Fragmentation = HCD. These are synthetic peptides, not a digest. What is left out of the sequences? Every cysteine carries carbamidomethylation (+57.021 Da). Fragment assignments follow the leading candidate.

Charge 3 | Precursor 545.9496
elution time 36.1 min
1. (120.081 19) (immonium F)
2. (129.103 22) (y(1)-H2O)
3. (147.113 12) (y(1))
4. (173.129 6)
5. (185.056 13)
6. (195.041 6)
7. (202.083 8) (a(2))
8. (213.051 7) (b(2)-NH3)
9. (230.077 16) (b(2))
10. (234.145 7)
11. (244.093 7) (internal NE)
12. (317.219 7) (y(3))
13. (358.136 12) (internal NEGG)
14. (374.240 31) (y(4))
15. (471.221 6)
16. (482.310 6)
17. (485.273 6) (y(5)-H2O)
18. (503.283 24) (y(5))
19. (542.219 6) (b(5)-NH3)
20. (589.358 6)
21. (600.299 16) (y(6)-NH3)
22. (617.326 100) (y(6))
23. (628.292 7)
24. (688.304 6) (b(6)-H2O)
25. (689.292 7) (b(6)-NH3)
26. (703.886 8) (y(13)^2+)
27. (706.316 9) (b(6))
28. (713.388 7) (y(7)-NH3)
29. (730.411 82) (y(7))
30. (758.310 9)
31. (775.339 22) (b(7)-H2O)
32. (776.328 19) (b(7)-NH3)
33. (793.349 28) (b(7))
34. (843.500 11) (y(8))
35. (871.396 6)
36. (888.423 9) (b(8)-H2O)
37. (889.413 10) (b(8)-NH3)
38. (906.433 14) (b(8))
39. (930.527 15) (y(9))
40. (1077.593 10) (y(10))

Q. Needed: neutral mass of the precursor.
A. Subtract 1.00728 from the m/z and multiply the result by 3: 1634.827 Da.

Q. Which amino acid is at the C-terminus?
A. Lysine, i.e. K.

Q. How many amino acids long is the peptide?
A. 15 amino acid residues.

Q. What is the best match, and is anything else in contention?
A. DNSNKFSILNEGGIK (very strong)

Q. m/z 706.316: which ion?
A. Assignment for m/z 706.316: b(6), i.e. the first 6 residues (DNSNKF), charge 1+.